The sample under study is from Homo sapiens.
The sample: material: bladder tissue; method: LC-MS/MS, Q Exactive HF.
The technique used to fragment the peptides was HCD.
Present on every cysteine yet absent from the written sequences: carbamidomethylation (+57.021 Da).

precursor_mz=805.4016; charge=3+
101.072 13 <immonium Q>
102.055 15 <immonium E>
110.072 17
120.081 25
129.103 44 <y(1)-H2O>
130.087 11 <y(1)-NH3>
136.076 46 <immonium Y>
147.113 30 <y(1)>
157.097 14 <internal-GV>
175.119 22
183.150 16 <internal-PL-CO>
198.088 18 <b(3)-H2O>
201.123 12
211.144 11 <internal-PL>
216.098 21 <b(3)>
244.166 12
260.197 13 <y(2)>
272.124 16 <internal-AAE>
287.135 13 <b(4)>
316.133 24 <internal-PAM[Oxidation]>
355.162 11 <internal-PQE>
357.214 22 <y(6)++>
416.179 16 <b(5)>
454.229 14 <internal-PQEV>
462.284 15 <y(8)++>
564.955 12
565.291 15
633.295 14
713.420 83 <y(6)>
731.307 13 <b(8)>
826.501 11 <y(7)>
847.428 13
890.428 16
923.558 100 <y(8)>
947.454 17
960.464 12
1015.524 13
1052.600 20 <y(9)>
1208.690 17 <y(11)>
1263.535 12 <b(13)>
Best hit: GSAAEPAM[Oxidation]PNTYGVEPLPQEVLK
P(correct): 99%
Modifications: oxidation on M8; Backbone bonds with an ion: 12 of 22; Taxon: Homo sapiens; Order not fixed by the main ion series: G1-A3, P6-M8, P9-Y12, P18-V21